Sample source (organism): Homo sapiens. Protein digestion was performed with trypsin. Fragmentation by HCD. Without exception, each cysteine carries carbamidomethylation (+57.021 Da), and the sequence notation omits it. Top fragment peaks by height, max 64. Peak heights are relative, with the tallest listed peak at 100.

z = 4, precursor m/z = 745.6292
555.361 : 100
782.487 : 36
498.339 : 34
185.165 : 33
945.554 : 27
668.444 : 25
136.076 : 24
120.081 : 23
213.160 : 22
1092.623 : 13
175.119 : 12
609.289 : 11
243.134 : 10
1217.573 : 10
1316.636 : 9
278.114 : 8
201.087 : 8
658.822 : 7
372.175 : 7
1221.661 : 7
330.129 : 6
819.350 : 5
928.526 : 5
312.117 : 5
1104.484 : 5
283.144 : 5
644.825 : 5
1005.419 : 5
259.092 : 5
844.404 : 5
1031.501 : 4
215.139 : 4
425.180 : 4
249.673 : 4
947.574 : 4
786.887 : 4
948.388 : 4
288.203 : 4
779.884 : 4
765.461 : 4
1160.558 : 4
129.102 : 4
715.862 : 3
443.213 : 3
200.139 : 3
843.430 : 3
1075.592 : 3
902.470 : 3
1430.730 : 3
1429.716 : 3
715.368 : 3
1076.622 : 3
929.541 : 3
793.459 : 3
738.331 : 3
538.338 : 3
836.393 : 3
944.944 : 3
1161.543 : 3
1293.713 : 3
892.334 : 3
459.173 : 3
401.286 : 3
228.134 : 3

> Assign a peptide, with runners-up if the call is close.
LVLDKDM[+15.9949]AEEGVLEEAEFYNIGPLIR
Assignment confidence: very strong, 99%

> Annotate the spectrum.
175.12 [y1] | 288.20 [y2] | 401.29 [y3] | 498.34 [y4] | 249.67 [y4 2+] | 555.36 [y5] | 668.44 [y6] | 782.49 [y7] | 945.55 [y8] | 1092.62 [y9] | 1221.66 [y10] | 213.16 [b2] | 902.47 [b8] | 1031.50 [b9] | 1160.56 [b10] | 1217.57 [b11] | 609.29 [b11 2+] | 1316.64 [b12] | 658.82 [b12 2+] | 1429.72 [b13] | 715.37 [b13 2+] | 779.88 [b14 2+] | 844.40 [b15 2+] | 538.34 [y5-NH3] | 765.46 [y7-NH3] | 928.53 [y8-NH3] | 1075.59 [y9-NH3] | 185.17 [a2] | 200.14 [int NI-CO] | 201.09 [int AE] | 215.14 [int LE-CO] | 228.13 [int NI] | 243.13 [int LE] | 259.09 [int EE] | 278.11 [int YN] | 312.12 [int AEE-H2O] | 330.13 [int AEE] | 372.18 [int LEE] | 425.18 [int FYN] | 443.21 [int LEEA] | 459.17 [int EEAE] | 120.08 [imm F] | 136.08 [imm Y] | 1430.73 [b13 isotope]

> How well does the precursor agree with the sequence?
Theoretical m/z = 745.6309, thus error = -2.3 ppm.

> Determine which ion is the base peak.
m/z 555.361 corresponds to y5, i.e. the last 5 residues (GPLIR), charge 1+.